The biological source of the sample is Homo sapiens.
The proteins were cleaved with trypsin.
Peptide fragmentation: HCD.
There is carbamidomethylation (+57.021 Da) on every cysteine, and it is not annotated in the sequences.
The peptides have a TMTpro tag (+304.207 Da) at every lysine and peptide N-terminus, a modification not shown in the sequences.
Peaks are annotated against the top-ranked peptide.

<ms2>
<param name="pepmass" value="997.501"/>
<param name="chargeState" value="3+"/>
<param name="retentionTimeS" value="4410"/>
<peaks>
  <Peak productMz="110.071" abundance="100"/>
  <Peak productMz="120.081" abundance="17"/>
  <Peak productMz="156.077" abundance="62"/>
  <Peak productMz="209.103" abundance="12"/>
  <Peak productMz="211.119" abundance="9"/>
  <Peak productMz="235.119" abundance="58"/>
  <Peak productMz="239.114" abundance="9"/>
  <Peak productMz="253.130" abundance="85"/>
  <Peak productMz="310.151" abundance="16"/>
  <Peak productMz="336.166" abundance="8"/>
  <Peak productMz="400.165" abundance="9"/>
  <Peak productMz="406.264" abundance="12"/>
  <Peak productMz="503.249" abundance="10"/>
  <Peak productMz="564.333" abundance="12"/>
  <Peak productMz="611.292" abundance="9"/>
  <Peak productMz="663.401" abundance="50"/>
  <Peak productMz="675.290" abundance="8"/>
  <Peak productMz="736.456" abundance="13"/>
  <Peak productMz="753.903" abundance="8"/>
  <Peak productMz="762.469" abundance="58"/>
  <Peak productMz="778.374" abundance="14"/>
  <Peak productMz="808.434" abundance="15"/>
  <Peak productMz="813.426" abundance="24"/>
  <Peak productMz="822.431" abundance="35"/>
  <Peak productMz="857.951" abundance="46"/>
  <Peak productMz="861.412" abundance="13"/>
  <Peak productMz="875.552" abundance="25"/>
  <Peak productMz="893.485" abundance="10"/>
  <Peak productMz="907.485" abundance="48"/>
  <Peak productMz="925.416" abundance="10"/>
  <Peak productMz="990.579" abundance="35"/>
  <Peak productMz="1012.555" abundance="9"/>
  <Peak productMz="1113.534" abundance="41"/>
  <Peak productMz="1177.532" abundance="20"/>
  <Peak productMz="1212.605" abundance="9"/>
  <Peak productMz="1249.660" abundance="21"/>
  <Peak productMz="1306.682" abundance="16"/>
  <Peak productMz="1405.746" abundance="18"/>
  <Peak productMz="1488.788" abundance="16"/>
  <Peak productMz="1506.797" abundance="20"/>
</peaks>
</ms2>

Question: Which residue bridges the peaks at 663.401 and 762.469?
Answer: Gap: 99.068 | Match: valine (V) | Residue mass: 99.068

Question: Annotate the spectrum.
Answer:
m/z 156.077: y_1 +H
m/z 253.130: y_2 +P
m/z 400.165: y_3 +M[Oxidation]
m/z 675.290: y_6 +GFA
m/z 1177.532: y_10
m/z 406.264: b_1 +T
m/z 564.333: b_3 +TG
m/z 663.401: b_4 +V
m/z 762.469: b_5 +V
m/z 875.552: b_6 +L
m/z 990.579: b_7 +D
m/z 1249.660: b_10 +SGD
m/z 1306.682: b_11 +G
m/z 1405.746: b_12 +V
m/z 1506.797: b_13 +T
m/z 822.431: b_14++ +H
m/z 857.951: b_15++ +A
m/z 907.485: b_16++ +V
m/z 1012.555: b_18++ +PI
m/z 235.119: y_2-H2O
m/z 336.166: y_3-CH4SO
m/z 611.292: y_6-CH4SO
m/z 1113.534: y_10-CH4SO
m/z 1212.605: y_11-CH4SO
m/z 1488.788: b_13-H2O
m/z 813.426: b_14-H2O++
m/z 209.103: internal HA
m/z 211.119: internal TH-CO
m/z 239.114: internal TH
m/z 310.151: internal THA
m/z 503.249: internal PIYE
m/z 110.071: imm. H
m/z 120.081: imm. F

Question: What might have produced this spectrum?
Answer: TTGVVLDSGDGVTHAVPIYEGFAM[Oxidation]PH, probability 99%